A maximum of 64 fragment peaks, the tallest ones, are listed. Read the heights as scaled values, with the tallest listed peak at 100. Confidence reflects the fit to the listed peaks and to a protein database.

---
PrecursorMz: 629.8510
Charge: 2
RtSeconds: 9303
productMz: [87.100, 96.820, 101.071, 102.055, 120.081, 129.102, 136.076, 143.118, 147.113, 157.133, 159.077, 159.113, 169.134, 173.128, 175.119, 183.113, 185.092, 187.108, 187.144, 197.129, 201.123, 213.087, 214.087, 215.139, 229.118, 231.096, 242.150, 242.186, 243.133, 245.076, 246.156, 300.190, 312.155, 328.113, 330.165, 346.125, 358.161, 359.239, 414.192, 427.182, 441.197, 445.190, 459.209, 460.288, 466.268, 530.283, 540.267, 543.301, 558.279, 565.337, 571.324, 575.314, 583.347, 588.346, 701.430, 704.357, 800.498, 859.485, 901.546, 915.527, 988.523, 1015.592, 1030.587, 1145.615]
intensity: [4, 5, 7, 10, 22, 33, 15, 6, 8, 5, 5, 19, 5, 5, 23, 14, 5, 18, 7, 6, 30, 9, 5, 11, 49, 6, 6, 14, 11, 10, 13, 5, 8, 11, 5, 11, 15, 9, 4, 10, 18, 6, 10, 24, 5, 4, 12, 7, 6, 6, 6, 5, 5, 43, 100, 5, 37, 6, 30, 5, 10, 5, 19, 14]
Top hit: LDETVLQTLAR (99%)
PTMs: none | Precursor error: -4.3 ppm | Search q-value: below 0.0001 | Precursor neutral mass: 1257.687 Da | Stretches of unproven order: none
Fragment assignments: 701.430 = y6, 229.118 = b2, 588.346 = y5, 800.498 = y7, 901.546 = y8, 201.123 = a2, 460.288 = y4, 175.119 = y1, 1030.587 = y9, 441.197 = b4-H2O, 358.161 = b3, 1145.615 = y10, 246.156 = y2, 540.267 = b5-H2O, 346.125 = DET internal, 328.113 = DET-H2O internal, 215.139 = TL internal, 102.055 = E immonium, 459.209 = b4, 245.076 = DE internal, 213.087 = ET-H2O internal, 359.239 = y3, 101.071 = Q immonium, 187.144 = TL-CO internal, 558.279 = b5, 571.324 = y5-NH3, 445.190 = DETV internal, 242.150 = LQ internal, 231.096 = ET internal, 197.129 = TL-H2O internal, 330.165 = a3, 530.283 = a5

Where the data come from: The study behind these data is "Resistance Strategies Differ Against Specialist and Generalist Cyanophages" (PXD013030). Sample conditions: organism: Synechococcus; treatment: cyanophage infection. Digestion: trypsin. Acquisition: HCD on Q Exactive.